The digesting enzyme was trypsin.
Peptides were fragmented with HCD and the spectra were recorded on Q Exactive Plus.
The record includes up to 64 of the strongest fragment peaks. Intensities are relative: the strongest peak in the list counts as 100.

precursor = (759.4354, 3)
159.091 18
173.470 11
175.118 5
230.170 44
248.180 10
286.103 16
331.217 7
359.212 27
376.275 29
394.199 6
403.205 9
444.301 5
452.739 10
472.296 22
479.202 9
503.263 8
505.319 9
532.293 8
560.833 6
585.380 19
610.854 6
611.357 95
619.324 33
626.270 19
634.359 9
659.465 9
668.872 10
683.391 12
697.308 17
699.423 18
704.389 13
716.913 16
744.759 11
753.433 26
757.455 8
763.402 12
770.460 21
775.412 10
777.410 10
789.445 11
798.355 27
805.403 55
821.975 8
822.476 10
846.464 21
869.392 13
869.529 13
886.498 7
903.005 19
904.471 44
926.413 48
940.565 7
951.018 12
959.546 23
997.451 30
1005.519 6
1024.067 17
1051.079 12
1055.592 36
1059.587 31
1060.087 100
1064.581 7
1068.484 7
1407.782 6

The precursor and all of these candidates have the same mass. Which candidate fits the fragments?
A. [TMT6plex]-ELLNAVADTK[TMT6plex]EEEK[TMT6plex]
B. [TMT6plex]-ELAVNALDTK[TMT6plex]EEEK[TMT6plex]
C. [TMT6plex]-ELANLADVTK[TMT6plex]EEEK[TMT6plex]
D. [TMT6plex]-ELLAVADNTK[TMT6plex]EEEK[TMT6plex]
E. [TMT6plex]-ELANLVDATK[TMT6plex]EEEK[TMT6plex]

Candidate A.

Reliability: 99%
Fragment ions:
whole tag: 230.170
a1: 331.217
b1: 359.212
y1: 376.275
a2: 444.301
b2: 472.296
y2: 505.319
y5²⁺: 560.833
b3: 585.380
y6²⁺: 611.357
y3: 634.359
y7²⁺: 668.872
b4: 699.423
y8²⁺: 704.389
p-H2O³⁺: 753.433
b10²⁺: 757.455
y4: 763.402
b5: 770.460
y10²⁺: 789.445
b11²⁺: 821.975
b11²⁺ iso1: 822.476
y11²⁺: 846.464
b6: 869.529
b12²⁺: 886.498
y12²⁺: 903.005
b7: 940.565
b13²⁺: 951.018
y13²⁺: 959.546
b8: 1055.592
y8: 1407.782